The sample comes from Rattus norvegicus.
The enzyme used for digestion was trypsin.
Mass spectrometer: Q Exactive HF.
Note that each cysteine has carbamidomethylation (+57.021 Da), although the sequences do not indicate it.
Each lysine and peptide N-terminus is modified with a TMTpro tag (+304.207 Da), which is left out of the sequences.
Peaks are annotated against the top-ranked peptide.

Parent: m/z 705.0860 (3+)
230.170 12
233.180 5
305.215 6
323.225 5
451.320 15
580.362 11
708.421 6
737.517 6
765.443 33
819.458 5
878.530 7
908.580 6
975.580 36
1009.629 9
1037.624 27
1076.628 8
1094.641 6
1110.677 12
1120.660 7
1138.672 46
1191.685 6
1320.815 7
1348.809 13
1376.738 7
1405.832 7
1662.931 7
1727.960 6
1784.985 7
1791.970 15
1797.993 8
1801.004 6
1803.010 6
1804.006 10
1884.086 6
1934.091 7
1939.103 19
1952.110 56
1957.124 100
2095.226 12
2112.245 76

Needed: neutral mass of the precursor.
2112.236 Da, the result of (m/z minus 1.00728) times 3.

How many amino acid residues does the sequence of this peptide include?
The peptide is 11 residues long.

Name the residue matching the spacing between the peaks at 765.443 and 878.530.
The spacing comes out at 113.087. That corresponds to leucine or isoleucine (L/I), residue mass 113.084.

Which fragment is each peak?
whole tag at 305.215 | y1 at 451.320 | y2 at 580.362 | y3 at 708.421 | b1 at 737.517 | y4 at 765.443 | y5 at 878.530 | b3 at 908.580 | y6 at 975.580 | a4 at 1009.629 | b4 at 1037.624 | y7 at 1076.628 | a5 at 1110.677 | b5-H2O at 1120.660 | b5 at 1138.672 | a7 at 1320.815 | b7 at 1348.809 | y10 at 1376.738 | b8 at 1405.832 | b10 at 1662.931

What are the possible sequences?
1. KGNETPLGQEK | 0.99

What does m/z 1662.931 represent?
The peak at m/z 1662.931 is b10: the first 10 residues (KGNETPLGQE), charge 1+.